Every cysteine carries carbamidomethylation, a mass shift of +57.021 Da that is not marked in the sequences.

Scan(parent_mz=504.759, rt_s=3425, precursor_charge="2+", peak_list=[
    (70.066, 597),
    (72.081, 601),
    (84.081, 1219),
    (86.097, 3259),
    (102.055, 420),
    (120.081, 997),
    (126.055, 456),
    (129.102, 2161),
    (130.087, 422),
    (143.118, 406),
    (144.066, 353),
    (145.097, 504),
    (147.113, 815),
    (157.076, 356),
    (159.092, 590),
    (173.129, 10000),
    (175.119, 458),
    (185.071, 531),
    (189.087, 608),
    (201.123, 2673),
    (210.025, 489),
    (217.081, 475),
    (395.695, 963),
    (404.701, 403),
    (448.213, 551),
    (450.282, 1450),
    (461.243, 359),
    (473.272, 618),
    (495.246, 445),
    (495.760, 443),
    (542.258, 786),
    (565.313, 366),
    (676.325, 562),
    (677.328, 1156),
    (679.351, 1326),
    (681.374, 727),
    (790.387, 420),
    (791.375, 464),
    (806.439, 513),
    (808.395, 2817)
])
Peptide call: SIENDFRK
ID confidence: very strong
Mods: none
Calculated monoisotopic mass: 1007.5036 Da
Cleavages seen: 6 of 7
Labelled peaks:
* 147.113 = y1
* 450.282 = y3
* 565.313 = y4
* 679.351 = y5
* 808.395 = y6
* 404.701 = y6^2
* 461.243 = y7^2
* 201.123 = b2
* 129.102 = y1-H2O
* 130.087 = y1-NH3
* 790.387 = y6-H2O
* 791.375 = y6-NH3
* 395.695 = y6-H2O^2
* 173.129 = a2
* 84.081 = K-NH3 immonium
* 86.097 = L/I immonium
* 102.055 = E immonium
* 120.081 = F immonium

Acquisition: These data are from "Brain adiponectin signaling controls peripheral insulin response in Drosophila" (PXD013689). Sample source (organism): Drosophila melanogaster. Conditions of this sample: material: whole larvae lysate; extract: anti-Myc immunoprecipitation. Digestion of the proteins employed trypsin. The spectra were recorded on Q Exactive.